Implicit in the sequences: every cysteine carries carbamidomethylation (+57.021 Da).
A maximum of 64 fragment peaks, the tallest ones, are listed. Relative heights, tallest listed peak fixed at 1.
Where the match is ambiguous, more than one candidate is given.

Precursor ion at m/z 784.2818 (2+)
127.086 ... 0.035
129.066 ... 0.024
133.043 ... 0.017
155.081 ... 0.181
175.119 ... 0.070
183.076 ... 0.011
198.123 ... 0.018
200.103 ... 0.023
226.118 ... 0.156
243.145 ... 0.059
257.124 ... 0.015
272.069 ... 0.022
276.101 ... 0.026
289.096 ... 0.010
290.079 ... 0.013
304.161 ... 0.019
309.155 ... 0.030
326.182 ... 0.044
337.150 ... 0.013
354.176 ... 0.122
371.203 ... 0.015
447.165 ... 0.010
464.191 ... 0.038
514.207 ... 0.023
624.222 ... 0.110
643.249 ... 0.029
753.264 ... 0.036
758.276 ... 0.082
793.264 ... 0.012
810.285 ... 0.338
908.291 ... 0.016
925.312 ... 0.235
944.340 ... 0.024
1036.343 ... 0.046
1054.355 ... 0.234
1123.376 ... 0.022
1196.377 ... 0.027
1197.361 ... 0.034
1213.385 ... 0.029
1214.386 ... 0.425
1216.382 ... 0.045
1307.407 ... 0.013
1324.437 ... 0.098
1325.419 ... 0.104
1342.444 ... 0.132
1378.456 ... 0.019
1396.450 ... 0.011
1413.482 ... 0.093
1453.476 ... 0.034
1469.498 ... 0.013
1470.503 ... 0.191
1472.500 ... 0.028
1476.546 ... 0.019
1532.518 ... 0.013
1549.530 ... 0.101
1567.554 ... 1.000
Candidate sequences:
  PGAQCEDGECCER (99%)
PTMs: only the fixed ones | Formula: C57H90N20O26S3 | Monoisotopic mass: 1566.5497 Da | Error: -0.4 ppm | Share of listed intensity explained: 90% | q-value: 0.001 | Cleavage: one end was not made by the enzyme
Fragment annotation: 127.086 a2; 129.066 internal GA; 133.043 immonium C(cam); 155.081 b2; 175.119 y1; 198.123 a3; 200.103 internal AQ; 226.118 b3; 257.124 internal GAQ; 272.069 internal CE-H2O; 289.096 internal QC; 290.079 internal CE; 304.161 y2; 326.182 a4; 337.150 b4-NH3; 354.176 b4; 447.165 y3-NH3; 464.191 y3; 514.207 b5; 624.222 y4; 643.249 b6; 753.264 y5; 758.276 b7; 793.264 y6-NH3; 810.285 y6; 908.291 y7-NH3; 925.312 y7; 944.340 b9; 1036.343 y8-H2O; 1054.355 y8; 1196.377 y9-H2O; 1197.361 y9-NH3; 1214.386 y9; 1324.437 y10-H2O; 1325.419 y10-NH3; 1342.444 y10; 1396.450 y11-NH3; 1413.482 y11; 1453.476 y12-NH3; 1470.503 y12; 1567.554 precursor

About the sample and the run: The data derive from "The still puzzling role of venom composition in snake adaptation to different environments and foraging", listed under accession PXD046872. Experimental condition: material: venom (pooled per species); extract: in-solution tryptic digest (FASP); setting: wild-caught, Amazon rainforest. Proteins were digested with trypsin. The instrument used was Orbitrap Exploris 480.